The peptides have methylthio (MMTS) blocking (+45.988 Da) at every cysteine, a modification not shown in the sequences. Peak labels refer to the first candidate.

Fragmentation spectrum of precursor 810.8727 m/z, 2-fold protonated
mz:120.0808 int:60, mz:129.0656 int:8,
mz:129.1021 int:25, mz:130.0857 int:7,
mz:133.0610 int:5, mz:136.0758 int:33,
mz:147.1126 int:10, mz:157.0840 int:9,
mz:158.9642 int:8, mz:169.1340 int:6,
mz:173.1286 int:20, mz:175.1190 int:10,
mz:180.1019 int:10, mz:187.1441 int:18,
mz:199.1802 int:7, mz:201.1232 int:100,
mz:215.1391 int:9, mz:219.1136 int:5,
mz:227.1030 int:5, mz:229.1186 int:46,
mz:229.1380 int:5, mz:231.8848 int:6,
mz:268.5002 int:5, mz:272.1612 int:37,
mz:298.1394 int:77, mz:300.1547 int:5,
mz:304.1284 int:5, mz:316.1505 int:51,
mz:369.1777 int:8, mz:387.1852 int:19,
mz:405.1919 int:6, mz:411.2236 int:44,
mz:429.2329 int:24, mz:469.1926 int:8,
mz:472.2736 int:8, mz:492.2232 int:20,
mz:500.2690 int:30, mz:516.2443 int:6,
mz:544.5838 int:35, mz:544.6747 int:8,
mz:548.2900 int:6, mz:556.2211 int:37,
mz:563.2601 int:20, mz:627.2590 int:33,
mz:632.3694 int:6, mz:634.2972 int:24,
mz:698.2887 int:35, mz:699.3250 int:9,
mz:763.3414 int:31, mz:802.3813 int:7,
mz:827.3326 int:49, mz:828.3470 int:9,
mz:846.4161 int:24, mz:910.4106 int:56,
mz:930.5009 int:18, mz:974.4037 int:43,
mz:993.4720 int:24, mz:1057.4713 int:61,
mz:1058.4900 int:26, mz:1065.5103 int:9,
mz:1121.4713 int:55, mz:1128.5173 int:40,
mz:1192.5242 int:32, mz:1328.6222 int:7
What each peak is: y1 +R = 175.1190, y3 +M(ox)M(ox) = 469.1926, y4 +S = 556.2211, y5 +A = 627.2590, y6 +A = 698.2887, y7 +E = 827.3326, y8 +F = 974.4037, y9 +F = 1121.4713, y10 +A = 1192.5242, b2 +DI = 229.1186, b3 +S = 316.1505, b4 +L = 429.2329, b5 +A = 500.2690, b10 = 1065.5103, y3-CH4SO = 405.1919, y4-CH4SO = 492.2232, y5-CH4SO = 563.2601, y6-CH4SO = 634.2972, y7-CH4SO = 763.3414, y8-CH4SO = 910.4106, y9-CH4SO = 1057.4713, y10-CH4SO = 1128.5173, y12-CH4SO = 1328.6222, b3-H2O = 298.1394, b4-H2O = 411.2236, a2 = 201.1232, a5 = 472.2736, int. AF = 219.1136, int. SLA = 272.1612, F immonium = 120.0808
Top hit: DISLAFFEAASM(ox)M(ox)R
How sure: 0.99
Modifications: oxidation on M12 and oxidation on M13
Chemical formula: C70H109N17O23S2
Intensity explained: 72%
Organism: Homo sapiens

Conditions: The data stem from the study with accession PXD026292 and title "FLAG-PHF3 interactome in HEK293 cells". Sample from Homo sapiens. Experimental condition: strain: HEK293T; material: cells (anti-FLAG immunoprecipitate); treatment: empty vector control; time: 48 h after transfection; extract: glycine eluate, trypsin digest. The peptides result from digestion with trypsin. Mass spectrometer: Q Exactive. Fragmentation method: HCD.